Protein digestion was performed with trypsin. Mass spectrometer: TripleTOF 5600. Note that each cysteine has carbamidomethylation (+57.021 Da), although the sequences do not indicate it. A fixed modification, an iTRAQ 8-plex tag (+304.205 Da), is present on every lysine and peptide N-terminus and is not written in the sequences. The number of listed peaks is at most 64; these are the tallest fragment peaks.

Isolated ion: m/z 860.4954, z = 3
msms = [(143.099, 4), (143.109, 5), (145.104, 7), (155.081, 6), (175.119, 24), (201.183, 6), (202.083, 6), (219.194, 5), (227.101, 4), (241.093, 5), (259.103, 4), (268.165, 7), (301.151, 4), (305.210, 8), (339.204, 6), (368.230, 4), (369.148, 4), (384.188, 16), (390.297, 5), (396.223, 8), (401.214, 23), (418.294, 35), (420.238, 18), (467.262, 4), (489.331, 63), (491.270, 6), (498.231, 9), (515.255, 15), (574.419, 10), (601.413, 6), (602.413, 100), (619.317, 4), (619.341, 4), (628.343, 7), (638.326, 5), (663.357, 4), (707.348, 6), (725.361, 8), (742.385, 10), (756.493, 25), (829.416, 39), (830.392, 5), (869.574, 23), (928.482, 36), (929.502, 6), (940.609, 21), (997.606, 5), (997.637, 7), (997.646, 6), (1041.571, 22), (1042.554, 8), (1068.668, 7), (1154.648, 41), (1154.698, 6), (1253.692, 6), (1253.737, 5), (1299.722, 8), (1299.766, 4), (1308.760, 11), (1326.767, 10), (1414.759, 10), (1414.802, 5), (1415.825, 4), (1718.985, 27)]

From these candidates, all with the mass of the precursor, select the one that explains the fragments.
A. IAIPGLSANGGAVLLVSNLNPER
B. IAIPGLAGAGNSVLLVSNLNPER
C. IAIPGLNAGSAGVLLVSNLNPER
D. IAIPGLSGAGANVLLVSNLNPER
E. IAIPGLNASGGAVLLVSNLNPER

Answer: B

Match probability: 99%
Peak identities: 155.081 [int PG] | 175.119 [y1] | 202.083 [int NS] | 227.101 [int PE] | 241.093 [int GNS-H2O] | 259.103 [int GNS] | 268.165 [int IPG] | 301.151 [int NSV] | 305.210 [whole tag] | 339.204 [int AIPG] | 384.188 [y3-NH3] | 390.297 [a1] | 396.223 [int PGLAG] | 401.214 [y3] | 418.294 [b1] | 467.262 [int PGLAGA] | 489.331 [b2] | 498.231 [y4-NH3] | 515.255 [y4] | 574.419 [a3] | 602.413 [b3] | 628.343 [y5] | 725.361 [y6-NH3] | 742.385 [y6] | 756.493 [b5] | 829.416 [y7] | 869.574 [b6] | 928.482 [y8] | 940.609 [b7] | 997.637 [b8] | 1041.571 [y9] | 1068.668 [b9] | 1154.648 [y10] | 1253.737 [y11] | 1308.760 [b12-H2O] | 1326.767 [b12]